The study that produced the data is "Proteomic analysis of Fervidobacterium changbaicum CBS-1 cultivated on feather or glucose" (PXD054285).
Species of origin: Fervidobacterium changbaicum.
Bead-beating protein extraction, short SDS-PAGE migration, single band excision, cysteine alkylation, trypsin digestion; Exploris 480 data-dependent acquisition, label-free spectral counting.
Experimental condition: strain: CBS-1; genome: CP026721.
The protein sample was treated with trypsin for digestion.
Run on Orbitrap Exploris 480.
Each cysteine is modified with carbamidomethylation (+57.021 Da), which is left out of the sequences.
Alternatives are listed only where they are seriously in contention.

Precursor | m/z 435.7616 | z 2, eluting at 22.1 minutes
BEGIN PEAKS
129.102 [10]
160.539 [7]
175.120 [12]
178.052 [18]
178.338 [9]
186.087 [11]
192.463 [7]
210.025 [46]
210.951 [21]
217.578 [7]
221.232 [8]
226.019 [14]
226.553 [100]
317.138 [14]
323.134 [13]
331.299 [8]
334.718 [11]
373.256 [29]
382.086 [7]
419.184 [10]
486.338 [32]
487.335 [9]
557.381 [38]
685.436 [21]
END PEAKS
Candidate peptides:
- ANQAIVVR: high
PTMs: none | Chemical formula: C37H67N13O11 | Theoretical neutral mass: 869.5083 Da | Explained intensity: 31% | Cleavages seen: 5 of 7 | Source protein: Basic amino acid ABC transporter substrate-binding protein (CBS1_03555, A0ABX5QR36) | Neutral mass: 869.509 Da | Cleavage: one end was not made by the enzyme | Residues the ladder does not order: A1-N2
Peak assignments:
y_1: 175.120
b_2: 186.087
y_3: 373.256
y_4: 486.338
y_5: 557.381
y_6: 685.436